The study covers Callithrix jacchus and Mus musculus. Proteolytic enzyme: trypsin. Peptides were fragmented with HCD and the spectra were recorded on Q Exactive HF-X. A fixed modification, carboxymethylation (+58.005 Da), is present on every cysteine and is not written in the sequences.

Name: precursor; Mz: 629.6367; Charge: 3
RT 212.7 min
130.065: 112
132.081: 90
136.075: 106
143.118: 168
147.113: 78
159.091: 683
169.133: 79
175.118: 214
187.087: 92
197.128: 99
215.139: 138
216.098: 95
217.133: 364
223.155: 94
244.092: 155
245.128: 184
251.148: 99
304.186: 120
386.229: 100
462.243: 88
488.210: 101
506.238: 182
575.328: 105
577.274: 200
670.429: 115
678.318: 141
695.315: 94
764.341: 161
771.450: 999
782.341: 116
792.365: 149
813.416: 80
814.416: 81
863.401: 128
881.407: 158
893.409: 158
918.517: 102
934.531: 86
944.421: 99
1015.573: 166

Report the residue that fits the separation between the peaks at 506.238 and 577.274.
The distance between the peaks is 71.036, which fits the residue mass of alanine (A), 71.037.

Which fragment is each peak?
  175.118 y1
  506.238 y4
  577.274 y5
  678.318 y6
  792.365 y7
  893.409 y8
  251.148 b2
  695.315 b5
  782.341 b6
  881.407 b7
  764.341 b6-H2O
  863.401 b7-H2O
  223.155 a2
  159.091 W immonium

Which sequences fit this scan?
HIEWESVLTNTAGCLR, 90%

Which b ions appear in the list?
b2, b5, b6 and b7.

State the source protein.
Catenin delta-1 (Ctnnd1, P30999, Mus musculus), residues 520 to 535 (other genes whose proteins hold it: 3).

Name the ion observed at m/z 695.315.
m/z 695.315 is b5: the first 5 residues (HIEWE), charge 1+.

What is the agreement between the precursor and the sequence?
Error -5.8 ppm vs. calculated m/z 629.6404.